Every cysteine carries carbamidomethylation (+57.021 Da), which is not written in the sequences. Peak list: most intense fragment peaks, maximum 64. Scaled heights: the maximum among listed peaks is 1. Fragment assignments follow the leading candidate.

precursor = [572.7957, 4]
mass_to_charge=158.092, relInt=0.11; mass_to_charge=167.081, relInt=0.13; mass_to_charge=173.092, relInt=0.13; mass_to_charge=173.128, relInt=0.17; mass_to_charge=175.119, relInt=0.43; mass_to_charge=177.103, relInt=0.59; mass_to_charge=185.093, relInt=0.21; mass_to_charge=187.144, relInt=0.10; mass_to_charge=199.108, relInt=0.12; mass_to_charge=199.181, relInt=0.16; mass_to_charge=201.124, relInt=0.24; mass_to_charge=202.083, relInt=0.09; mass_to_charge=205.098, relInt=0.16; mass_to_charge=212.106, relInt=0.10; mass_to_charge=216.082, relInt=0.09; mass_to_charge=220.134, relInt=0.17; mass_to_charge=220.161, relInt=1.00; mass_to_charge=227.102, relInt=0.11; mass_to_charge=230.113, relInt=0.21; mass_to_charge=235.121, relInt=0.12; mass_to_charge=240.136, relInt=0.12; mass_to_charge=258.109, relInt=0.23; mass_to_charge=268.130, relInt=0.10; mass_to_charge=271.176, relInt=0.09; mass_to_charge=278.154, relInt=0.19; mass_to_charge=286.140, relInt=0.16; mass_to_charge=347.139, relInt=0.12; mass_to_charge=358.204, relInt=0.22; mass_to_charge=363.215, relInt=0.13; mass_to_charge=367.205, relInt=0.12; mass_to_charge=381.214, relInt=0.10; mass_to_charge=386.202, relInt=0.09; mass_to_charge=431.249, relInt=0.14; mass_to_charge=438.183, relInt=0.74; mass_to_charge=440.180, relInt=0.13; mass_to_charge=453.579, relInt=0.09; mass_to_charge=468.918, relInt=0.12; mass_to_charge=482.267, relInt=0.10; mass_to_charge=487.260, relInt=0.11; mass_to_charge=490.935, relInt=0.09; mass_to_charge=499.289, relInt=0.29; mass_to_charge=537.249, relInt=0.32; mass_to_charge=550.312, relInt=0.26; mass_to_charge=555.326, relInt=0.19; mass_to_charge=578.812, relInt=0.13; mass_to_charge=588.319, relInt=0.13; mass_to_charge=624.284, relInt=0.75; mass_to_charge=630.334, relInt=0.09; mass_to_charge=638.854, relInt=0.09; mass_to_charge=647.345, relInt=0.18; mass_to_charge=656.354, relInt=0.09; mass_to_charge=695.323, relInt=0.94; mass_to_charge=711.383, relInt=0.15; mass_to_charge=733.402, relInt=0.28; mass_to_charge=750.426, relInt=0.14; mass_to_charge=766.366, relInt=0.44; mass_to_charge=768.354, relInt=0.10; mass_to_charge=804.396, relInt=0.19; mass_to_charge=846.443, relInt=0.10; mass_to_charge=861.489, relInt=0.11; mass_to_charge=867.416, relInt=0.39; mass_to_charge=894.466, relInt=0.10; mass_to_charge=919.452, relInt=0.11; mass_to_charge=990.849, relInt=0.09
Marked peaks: 173.092 internal-TA, 185.093 b4-NH3^2+, 212.106 internal-TQ-H2O, 230.113 internal-TQ, 235.121 internal-PH, 240.136 b3-NH3, 258.109 internal-GAE, 278.154 y2, 347.139 internal-SVC, 358.204 b7-H2O^2+, 363.215 internal-PHK, 367.205 b7^2+, 386.202 b4, 431.249 b8^2+, 438.183 y3, 482.267 b5-NH3, 499.289 b5, 537.249 y4, 588.319 b11-NH3^2+, 624.284 y5, 647.345 b12^2+, 695.323 y6, 711.383 b13^2+, 733.402 b7, 766.366 y7, 861.489 b8, 867.416 y8
Best hit: KGAELPHKPSFTQTAASVCMK
Posterior probability: 0.99
Runners-up: none
Modifications: only the fixed ones | Calculated mass: 2287.1453 Da | Bonds covered: 12 of 20 | Protein match: Microtubule associated protein SPM2 (BN1205_033800, A0A125YHY8) | Organism: Toxoplasma gondii | Stretches of unproven order: K1-E4, P6-H7, P9-T12, M20-K21

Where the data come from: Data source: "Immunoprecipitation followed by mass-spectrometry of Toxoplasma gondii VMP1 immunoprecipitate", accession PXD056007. Sampled organism(s): Toxoplasma gondii RH. The sample: strain: RH TIR1; material: tachyzoites grown in human foreskin fibroblasts; genotype: parental (RHTIR1); treatment: no auxin (IAA); time: 48 h post-infection; extract: anti-HA immunoprecipitate. Enzymatic digestion was performed using trypsin. Note that the data were acquired on Q Exactive HF with HCD fragmentation.